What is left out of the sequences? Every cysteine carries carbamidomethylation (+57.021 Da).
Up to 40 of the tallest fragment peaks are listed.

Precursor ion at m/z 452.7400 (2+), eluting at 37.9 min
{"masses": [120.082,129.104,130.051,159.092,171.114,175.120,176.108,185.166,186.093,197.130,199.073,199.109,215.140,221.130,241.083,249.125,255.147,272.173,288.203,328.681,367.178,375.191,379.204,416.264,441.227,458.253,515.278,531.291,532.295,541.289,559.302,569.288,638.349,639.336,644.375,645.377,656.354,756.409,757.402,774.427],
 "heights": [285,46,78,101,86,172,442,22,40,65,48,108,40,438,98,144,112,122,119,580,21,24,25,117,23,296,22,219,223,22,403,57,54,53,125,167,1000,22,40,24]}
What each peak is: 175.120 y1+ +R, 272.173 y2+ +P, 458.253 y3+ +W, 559.302 y4+ +T, 656.354 y5+ +P, 328.681 y5++, 757.402 y6+ +T, 379.204 y6++, 249.125 b2+ +FT, 255.147 y2-NH3+, 441.227 y3-NH3+, 541.289 y4-H2O+, 638.349 y5-H2O+, 221.130 a2+, 171.114 internal-TP-CO, 199.109 internal-TP, 120.082 imm F, 159.092 imm W
First choice: FTPTWPR
Probability: 99%
Lower-ranked matches: none
Chemical formula: C44H61N11O10 | Theoretical neutral mass: 903.4603 Da | Explained intensity: 66% | Backbone bonds with an ion: 6 of 6 | Protein match: Cathepsin O (CTSO, P43234) | Protein positions: 29-35 | Taxon: Homo sapiens | Measured neutral mass: 903.465 Da | Order taken from the database: none

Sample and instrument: The sample originates from Homo sapiens. The technique used to fragment the peptides was HCD.